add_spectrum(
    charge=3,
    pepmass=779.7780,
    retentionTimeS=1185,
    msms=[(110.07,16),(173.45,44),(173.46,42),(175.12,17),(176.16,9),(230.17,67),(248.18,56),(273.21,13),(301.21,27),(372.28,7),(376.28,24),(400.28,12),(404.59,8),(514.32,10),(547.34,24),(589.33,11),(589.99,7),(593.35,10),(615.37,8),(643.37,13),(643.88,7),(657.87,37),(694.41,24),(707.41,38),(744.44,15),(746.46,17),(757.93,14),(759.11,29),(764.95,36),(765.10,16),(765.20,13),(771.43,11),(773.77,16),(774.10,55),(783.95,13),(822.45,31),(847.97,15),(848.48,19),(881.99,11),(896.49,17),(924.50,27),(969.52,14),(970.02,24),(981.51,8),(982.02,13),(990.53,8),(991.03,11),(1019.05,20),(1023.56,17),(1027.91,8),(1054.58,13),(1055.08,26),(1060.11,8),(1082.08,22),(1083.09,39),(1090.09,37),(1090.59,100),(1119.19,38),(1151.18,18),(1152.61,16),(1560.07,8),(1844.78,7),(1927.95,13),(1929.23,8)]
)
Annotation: y1 +K[TMT6plex] 376.28, y3 +GN 547.34, y4 +F 694.41, y6 +TE 924.50, y7 +V 1023.56, y8 +E 1152.61, y10++ +GK[TMT6plex] 783.95, y11++ +Q 847.97, y13++ +NE 969.52, y14++ +V 1019.05, b1 +[TMT6plex]-A 301.21, b2 +V 400.28, b3 +N 514.32, b4 +E 643.37, b5 +Q 771.43, b7++ +GK[TMT6plex] 593.35, b8++ +E 657.87, b9++ +V 707.41, b10++ +T 757.93, b11++ +E 822.45, b14++ +FGN 981.51, a1 273.21, a2 372.28, a4 615.37, prec-H2O+++ 773.77, prec-NH3+++ 774.10, whole tag 230.17, y11++ M+1 848.48, y13++ M+1 970.02, b14++ M+1 982.02
ID: [TMT6plex]-AVNEQGK[TMT6plex]EVTEFGNK[TMT6plex]
Estimated confidence: probable
Modified residues: a TMT 6/10/11-plex tag on the N-terminus, a TMT 6/10/11-plex tag on K7 and a TMT 6/10/11-plex tag on K15 | Formula: C94[13C]12H172N23[15N]3O32 | Calculated monoisotopic mass: 2336.2945 Da | Error: +7.6 ppm | Explained intensity: 46% | Bond coverage: 12 of 14 | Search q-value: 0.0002 | Neutral mass: 2336.312 Da

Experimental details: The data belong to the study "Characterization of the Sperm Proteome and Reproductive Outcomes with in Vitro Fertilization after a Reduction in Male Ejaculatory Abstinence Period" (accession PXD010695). Organism(s): Homo sapiens. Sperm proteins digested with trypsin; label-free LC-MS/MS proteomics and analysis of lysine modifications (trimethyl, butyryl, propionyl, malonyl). Recorded for this sample: material: sperm from semen; clinical group: normal. Protease used: trypsin. MS instrument: Orbitrap Fusion | fragmentation: HCD.